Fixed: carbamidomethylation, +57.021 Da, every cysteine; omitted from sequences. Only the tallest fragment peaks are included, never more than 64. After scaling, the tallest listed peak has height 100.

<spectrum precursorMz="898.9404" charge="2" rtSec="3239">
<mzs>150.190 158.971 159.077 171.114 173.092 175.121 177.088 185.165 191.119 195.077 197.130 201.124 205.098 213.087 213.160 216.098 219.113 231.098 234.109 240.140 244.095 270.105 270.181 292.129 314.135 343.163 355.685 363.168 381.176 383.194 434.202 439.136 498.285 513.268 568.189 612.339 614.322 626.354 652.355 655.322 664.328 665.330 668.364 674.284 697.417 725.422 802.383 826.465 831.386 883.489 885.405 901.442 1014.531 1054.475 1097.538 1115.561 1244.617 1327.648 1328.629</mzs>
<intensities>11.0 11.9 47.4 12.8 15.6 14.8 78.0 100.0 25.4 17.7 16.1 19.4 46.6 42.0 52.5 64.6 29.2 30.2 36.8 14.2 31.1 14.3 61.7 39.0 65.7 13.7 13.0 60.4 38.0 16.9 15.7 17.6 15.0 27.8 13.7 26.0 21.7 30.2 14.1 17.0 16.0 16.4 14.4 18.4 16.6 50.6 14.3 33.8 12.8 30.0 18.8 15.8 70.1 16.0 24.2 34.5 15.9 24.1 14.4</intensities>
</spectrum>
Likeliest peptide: IVGLDQVTGMTETAFGSA
Confidence: 0.99
Mods: none; Calculated monoisotopic mass: 1795.8662 Da; Explained intensity: 70%; Cleavages seen: 13 of 17; Source protein: Myosin-10 (MYH10, P35580); Position in protein: 625-642
Ion assignments: 185.165 a2+, 177.088 y2+, 1014.531 b10+, 216.098 y3-H2O+, 270.181 b3+, 363.168 y4-H2O+, 213.160 b2+, 725.422 b7+, 159.077 y2-H2O+, 205.098 int(FG), 213.087 int(TE-H2O), 292.129 int(FGS), 381.176 y4+, 234.109 y3+, 1115.561 b11+, 826.465 b8+, 244.095 int(DQ), 626.354 b6+, 231.098 int(TE), 883.489 b9+, 219.113 int(AF), 191.119 int(AF-CO), 1327.648 b13-H2O+, 201.124 int(VT), 1244.617 b12+, 434.202 y5-H2O+, 173.092 int(TA), 498.285 b5+, 1328.629 b13-NH3+, 343.163 int(DQV), 171.114 int(GL)

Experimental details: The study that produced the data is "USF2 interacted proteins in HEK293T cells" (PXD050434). This sample is of Homo sapiens origin. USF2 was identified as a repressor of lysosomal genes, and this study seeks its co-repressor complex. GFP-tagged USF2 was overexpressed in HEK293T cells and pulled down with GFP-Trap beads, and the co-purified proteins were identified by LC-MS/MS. Conditions of this sample: strain: HEK293T; material: cells; genotype: overexpression of GFP-USF2; treatment: GFP-Trap pull-down (bait GFP-USF2); extract: GFP-Trap eluate. Enzymatic digestion was performed using trypsin. Fragmentation was carried out by HCD, with Orbitrap Exploris 240 as the instrument.